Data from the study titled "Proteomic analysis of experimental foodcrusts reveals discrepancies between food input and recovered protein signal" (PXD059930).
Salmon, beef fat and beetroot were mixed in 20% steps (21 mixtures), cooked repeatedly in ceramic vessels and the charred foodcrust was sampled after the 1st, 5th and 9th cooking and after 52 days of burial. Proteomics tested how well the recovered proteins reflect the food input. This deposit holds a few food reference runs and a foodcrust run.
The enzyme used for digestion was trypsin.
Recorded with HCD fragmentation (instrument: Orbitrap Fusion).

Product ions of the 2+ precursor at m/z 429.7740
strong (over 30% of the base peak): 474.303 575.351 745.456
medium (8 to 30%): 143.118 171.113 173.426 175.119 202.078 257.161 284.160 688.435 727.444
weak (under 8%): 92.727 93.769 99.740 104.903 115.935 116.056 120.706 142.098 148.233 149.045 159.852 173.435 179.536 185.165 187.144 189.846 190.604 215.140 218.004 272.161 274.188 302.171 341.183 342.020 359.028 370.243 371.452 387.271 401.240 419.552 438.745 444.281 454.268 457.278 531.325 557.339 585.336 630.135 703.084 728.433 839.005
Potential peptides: {"LGITSLVR": "almost certain, 99%"}
Chemical formula: C38H71N11O11
Calculated monoisotopic mass: 857.5335 Da
Intensity explained: 74%
Bond coverage: 7 of 7
Stretches of unproven order: none
Fragment matches:
a(2): 143.118
b(2): 171.113
y(1): 175.119
internal IT-CO: 187.144
internal IT: 215.140
y(2)-NH3: 257.161
internal GIT: 272.161
y(2): 274.188
internal ITS-H2O: 284.160
internal ITS: 302.171
y(3)-NH3: 370.243
y(3): 387.271
internal TSLV: 401.240
b(5)-H2O: 454.268
y(4)-NH3: 457.278
y(4): 474.303
y(5)-H2O: 557.339
y(5): 575.351
y(6): 688.435
y(7)-H2O: 727.444
y(7)-NH3: 728.433
y(7): 745.456